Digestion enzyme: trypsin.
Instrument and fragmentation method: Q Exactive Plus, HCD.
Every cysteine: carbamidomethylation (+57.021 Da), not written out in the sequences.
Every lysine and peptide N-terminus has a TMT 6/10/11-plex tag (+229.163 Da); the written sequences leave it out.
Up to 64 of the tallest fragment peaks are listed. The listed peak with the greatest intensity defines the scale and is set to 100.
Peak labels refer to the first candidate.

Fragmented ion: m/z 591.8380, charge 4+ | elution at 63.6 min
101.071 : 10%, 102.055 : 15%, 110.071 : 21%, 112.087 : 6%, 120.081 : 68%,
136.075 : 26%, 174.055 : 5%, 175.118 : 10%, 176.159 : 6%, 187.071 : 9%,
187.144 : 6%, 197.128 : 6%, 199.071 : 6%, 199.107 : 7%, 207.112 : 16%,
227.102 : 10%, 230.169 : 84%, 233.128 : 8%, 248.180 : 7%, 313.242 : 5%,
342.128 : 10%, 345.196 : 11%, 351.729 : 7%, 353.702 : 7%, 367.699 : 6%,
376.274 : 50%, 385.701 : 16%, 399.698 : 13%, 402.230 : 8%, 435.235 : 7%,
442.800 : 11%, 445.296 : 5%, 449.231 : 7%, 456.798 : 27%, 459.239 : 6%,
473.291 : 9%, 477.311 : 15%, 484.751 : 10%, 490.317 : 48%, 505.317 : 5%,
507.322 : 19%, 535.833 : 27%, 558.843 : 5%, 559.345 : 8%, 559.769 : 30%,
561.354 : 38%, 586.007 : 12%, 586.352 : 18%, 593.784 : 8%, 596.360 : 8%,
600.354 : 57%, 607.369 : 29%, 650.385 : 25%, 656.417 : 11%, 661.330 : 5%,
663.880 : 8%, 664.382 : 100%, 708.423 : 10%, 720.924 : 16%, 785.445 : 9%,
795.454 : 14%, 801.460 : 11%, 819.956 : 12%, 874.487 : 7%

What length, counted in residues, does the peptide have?
A total of 15 residues.

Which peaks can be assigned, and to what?
* 101.071 = imm. Q
* 102.055 = imm. E
* 120.081 = imm. F
* 187.071 = int(GE)
* 230.169 = cleaved tag
* 345.196 = b_1
* 351.729 = b_2++
* 376.274 = y_1
* 456.798 = b_4++
* 473.291 = y_2-NH3
* 490.317 = y_2
* 507.322 = b_5++
* 535.833 = b_6++
* 561.354 = y_3
* 600.354 = b_7++
* 664.382 = b_8++
* 708.423 = y_4
* 720.924 = b_9++
* 785.445 = b_10++
* 795.454 = y_5
* 819.956 = b_11-H2O++

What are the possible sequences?
  DKPITGEQIESFANK, 99%

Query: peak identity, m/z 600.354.
That peak, m/z 600.354, is b_7++: the first 7 residues (DKPITGE), charge 2+.

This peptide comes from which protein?
THO complex subunit 1 (Thoc1, Q8R3N6), residues 566 to 580.